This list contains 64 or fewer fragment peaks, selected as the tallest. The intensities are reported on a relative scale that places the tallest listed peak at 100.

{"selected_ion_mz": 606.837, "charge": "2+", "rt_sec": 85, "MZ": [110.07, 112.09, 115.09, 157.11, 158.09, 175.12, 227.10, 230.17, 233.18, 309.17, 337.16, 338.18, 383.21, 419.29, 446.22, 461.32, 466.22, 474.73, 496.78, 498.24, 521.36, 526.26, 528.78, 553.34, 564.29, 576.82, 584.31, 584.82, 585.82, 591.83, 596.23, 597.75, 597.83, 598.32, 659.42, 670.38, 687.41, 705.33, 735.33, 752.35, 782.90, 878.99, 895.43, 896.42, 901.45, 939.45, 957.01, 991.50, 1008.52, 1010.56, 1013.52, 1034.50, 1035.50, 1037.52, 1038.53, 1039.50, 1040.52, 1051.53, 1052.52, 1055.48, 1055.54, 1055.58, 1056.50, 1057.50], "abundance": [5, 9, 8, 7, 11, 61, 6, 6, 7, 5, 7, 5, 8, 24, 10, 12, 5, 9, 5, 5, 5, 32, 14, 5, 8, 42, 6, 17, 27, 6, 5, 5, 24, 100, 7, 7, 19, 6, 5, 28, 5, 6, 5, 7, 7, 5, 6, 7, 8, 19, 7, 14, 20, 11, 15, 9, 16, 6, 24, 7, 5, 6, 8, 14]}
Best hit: [TMTpro]-RPETSYR 85%; alternatively none of these 15%
Modified residues: a TMTpro tag on the N-terminus
Chemical formula: C46[13C]7H86N14[15N]2O16
Monoisotopic mass: 1211.6583 Da
Bond coverage: 4 of 6
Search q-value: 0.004
Protein: Tenascin (TNC, P24821)
Taxon: Homo sapiens
Order not shown by the fragments: P2-E3, T4-S5
Fragment annotation:
mz,ion
175.12,y(1) +R
338.18,y(2) +Y
526.26,y(4) +TS
752.35,y(6) +PE
461.32,b(1) +[TMTpro]-R
687.41,b(3) +PE
157.11,y(1)-H2O
158.09,y(1)-NH3
735.33,y(6)-NH3
670.38,b(3)-NH3
659.42,a(3)
597.83,prec-H2O++
598.32,prec-NH3++
112.09,imm R-NH3

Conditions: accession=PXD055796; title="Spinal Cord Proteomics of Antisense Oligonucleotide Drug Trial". The sample is from Homo sapiens. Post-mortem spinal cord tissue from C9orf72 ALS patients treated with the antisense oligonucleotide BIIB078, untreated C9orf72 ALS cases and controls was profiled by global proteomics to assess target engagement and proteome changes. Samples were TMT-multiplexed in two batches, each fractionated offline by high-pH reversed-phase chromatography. Conditions of this sample: run type: fraction series; material: spinal cord tissue; extract: high-pH reversed-phase peptide fraction; fraction: 54. Proteins were subjected to digestion with trypsin. Fragmentation was carried out by HCD, with Orbitrap Astral as the instrument.